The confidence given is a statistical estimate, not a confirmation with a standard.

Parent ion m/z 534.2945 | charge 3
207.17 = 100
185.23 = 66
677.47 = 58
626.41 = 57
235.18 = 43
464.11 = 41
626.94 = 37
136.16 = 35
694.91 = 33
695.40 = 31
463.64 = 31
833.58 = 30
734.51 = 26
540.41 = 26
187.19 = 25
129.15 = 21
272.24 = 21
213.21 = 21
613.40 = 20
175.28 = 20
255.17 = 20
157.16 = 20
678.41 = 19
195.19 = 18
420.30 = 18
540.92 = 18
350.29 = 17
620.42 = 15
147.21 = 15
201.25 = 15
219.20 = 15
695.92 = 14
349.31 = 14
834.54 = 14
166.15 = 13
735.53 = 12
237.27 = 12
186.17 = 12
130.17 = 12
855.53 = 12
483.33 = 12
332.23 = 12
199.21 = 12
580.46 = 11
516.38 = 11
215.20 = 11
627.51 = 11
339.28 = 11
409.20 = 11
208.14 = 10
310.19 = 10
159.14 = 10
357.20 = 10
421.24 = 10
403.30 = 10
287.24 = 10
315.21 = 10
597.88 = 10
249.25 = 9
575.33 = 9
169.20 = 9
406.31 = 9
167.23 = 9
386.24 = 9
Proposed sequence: LVHGDVFRPPPNPR
How sure: 0.99
Modified residues: none
Molecular formula: C73H113N23O18
Mass error: -1.1 ppm
Explained intensity: 39%
Backbone bonds with an ion: 11 of 13
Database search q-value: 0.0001
Protein match: Transmembrane 9 superfamily member (552723, A0A7M7RBZ4)
Observed mass: 1599.862 Da
Annotation: 185.23 [a2], 677.47 [y6], 626.41 [y11++], 694.91 [y12++], 463.64 [y12+++], 833.58 [y7], 540.41 [y9++], 272.24 [y2], 213.21 [b2], 175.28 [y1], 157.16 [y1-H2O], 678.41 [y6 M+1], 195.19 [b2-H2O], 350.29 [b3], 834.54 [y7 M+1], 483.33 [y4], 580.46 [y5], 339.28 [y6++], 597.88 [y10++], 386.24 [y3]

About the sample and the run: In terms of species, the sample is from Apis mellifera. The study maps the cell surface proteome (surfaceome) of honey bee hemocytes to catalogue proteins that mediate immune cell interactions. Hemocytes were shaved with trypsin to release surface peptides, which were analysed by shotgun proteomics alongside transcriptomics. Recorded for this sample: material: hemocytes; extract: cell-surface tryptic shaving peptides. Proteolysis was carried out with trypsin. MS instrument: Orbitrap Exploris 240 | fragmentation: HCD. Fragment m/z values are accurate only to about 0.5.